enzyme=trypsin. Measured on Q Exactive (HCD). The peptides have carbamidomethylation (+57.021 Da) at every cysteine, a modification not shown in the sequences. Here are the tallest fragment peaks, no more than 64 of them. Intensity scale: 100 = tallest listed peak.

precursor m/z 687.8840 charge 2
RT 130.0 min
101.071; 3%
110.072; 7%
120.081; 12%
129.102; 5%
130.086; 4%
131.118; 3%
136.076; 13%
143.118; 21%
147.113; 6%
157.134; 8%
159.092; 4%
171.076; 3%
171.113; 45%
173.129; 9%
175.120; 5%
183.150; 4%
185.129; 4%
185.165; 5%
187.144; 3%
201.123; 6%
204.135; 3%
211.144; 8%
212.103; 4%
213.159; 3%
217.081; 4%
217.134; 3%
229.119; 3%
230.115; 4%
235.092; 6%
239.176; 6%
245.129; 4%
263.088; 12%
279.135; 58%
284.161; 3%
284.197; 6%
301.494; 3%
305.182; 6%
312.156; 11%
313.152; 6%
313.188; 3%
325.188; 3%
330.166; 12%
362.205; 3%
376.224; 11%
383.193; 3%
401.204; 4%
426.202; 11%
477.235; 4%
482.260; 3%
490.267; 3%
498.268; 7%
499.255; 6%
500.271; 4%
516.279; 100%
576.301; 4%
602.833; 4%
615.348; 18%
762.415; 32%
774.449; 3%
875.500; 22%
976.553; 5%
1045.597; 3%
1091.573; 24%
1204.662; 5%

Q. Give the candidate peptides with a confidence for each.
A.
- VALDTIFVPNTGK (very strong)

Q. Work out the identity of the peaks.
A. 120.08 imm(F); 129.10 y1-H2O; 130.09 y1-NH3; 143.12 a2; 147.11 y1; 157.13 internal AL-CO; 171.11 b2; 185.13 internal AL; 201.12 internal LD-CO; 204.14 y2; 212.10 internal PN; 217.08 internal DT; 229.12 internal LD; 284.20 b3; 305.18 y3; 312.16 internal LDT-H2O; 313.15 internal PNT; 330.17 internal LDT; 362.21 internal TIF; 401.20 internal ALDT; 477.24 internal DTIF; 482.26 b5-H2O; 498.27 y5-H2O; 499.26 y5-NH3; 500.27 b5; 516.28 y5; 602.83 y11++; 615.35 y6; 762.42 y7; 875.50 y8; 976.55 y9; 1091.57 y10; 1204.66 y11

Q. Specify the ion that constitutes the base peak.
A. The m/z 516.279 peak is y5, meaning the last 5 residues (PNTGK), charge 1+.